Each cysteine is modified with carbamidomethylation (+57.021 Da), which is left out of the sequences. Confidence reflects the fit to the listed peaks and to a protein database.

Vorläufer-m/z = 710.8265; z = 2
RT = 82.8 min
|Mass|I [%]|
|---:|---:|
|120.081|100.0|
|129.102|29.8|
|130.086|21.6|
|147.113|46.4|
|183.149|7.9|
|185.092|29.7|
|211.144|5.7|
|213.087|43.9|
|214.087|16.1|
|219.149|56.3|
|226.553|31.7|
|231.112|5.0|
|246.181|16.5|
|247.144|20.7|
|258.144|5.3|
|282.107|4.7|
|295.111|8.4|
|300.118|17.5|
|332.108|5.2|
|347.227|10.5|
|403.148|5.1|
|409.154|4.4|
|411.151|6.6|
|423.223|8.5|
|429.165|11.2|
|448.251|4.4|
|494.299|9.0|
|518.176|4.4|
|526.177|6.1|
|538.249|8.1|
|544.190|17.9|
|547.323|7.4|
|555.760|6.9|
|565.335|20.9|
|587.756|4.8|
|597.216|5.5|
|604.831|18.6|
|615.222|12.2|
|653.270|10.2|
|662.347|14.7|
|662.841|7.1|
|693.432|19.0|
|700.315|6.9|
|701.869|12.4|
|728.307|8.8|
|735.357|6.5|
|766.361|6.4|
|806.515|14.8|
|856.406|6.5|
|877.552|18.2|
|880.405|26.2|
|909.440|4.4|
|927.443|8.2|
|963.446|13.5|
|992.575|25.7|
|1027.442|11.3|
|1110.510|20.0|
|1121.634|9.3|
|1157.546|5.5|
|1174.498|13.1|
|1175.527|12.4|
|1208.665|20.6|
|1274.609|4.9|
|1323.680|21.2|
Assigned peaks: Imm-F at 120.081, y_1-H2O at 129.102, y_1-NH3 at 130.086, y_1 at 147.113, a_2 at 219.149, b_2 at 247.144, y_2-H2O at 258.144, internal FM(+15.99)N at 409.154, y_3 at 423.223, y_4 at 538.249, y_9-CH4SO²⁺ at 555.760, y_9²⁺ at 587.756, y_5 at 653.270, y_6 at 766.361, y_7 at 880.405, y_8-CH4SO at 963.446, y_8 at 1027.442, y_9-CH4SO at 1110.510, y_9 at 1174.498
Call: FVFM(+15.99)NLDDFEK
Posterior probability: 0.99
Lower-ranked matches: none close
Modifications: oxidation on M4
Chemical formula: C66H93N13O20S
Monoisotopic mass: 1419.6381 Da
Intensity explained: 43%
Backbone bonds with an ion: 8 of 10
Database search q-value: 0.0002
Protein: Valine--tRNA ligase (valS, A0ABX5QU96)
Organism: Fervidobacterium changbaicum
Observed mass: 1419.638 Da
Residues the ladder does not order: F1-V2, F9-E10

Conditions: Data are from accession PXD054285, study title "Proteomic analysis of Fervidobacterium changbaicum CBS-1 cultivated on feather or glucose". The sample was sourced from Fervidobacterium changbaicum. Experimental condition: strain: CBS-1; genome: CP026721. Peptides were generated by digestion with trypsin. Recorded on Orbitrap Exploris 480.